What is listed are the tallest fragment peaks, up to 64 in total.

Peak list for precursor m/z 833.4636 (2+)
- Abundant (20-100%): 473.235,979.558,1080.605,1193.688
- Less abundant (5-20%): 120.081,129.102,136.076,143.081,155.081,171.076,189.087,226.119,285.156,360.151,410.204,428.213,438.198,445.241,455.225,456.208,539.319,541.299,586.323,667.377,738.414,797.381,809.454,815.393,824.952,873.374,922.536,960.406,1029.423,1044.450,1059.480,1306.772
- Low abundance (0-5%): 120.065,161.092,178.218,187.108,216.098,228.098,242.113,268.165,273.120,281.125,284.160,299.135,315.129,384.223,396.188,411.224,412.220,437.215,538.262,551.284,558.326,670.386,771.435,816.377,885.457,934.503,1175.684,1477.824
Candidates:
- STGNLITGLAAGAKTYK, probability 99%
Elemental formula: C73H124N20O24
Calculated monoisotopic mass: 1664.9097 Da
Error: +1.7 ppm
Matched intensity: 68%
Bonds covered: 11 of 16
Taxon: Homo sapiens
Neutral mass: 1664.913 Da
Order taken from the database: S1-T2, G3-N4, G12-A13, T15-K17
Fragment ions: 1080.605 y11; 1193.688 y12; 979.558 y10; 473.235 b5; 809.454 y8; 738.414 y7; 129.102 y1-H2O; 456.208 b5-NH3; 667.377 y6; 360.151 b4; 1306.772 y13; 445.241 a5; 455.225 b5-H2O; 171.076 b2-H2O; 922.536 y9; 189.087 b2; 824.952 precursor-NH3(2+); 136.076 Imm-Y; 539.319 y4; 586.323 b6; 285.156 internal GNL; 143.081 internal AA; 273.120 internal TGN; 1175.684 y12-H2O; 558.326 a6; 161.092 a2; 411.224 y3; 228.098 b3-H2O; 1477.824 y15

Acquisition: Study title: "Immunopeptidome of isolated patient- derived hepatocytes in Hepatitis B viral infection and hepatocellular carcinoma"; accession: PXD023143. The sample under study is from Homo sapiens. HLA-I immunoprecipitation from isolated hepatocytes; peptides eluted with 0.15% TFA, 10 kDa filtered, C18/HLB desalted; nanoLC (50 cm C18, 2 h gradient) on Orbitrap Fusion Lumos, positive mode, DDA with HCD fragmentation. Sample details: extract: HLA-I bound peptides (immunoprecipitation). The peptides went into the measurement without being digested by a protease. Instrument: Orbitrap Fusion Lumos; fragmentation: HCD.